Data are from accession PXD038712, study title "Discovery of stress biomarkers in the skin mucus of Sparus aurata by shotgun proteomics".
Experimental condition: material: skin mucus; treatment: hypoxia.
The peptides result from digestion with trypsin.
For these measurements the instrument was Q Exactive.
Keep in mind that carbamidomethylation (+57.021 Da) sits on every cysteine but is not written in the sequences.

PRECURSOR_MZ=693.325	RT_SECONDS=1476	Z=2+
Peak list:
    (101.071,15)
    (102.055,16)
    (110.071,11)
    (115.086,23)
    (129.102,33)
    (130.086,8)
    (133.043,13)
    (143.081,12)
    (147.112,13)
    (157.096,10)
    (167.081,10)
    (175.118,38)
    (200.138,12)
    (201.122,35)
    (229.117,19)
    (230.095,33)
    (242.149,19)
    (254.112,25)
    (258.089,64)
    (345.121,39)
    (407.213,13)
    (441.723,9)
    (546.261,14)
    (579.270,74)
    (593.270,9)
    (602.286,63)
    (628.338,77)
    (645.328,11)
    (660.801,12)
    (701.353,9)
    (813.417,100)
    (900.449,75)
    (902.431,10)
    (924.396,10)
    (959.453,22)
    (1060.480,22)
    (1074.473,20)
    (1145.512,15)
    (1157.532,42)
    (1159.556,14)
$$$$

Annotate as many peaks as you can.
* 813.42 = y7
* 900.45 = y8
* 579.27 = y10++
* 258.09 = internal PC
* 1157.53 = y10
* 345.12 = internal PCS
* 175.12 = y1
* 201.12 = a2
* 230.10 = internal PC-CO
* 1060.48 = y9
* 229.12 = b2
* 102.06 = E immonium
* 101.07 = Q immonium
* 546.26 = y4
* 133.04 = C(cam) immonium
* 407.21 = y7++
* 645.33 = y5
* 441.72 = y8-H2O++

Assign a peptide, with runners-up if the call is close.
VEPCSPAVNQER [0.99]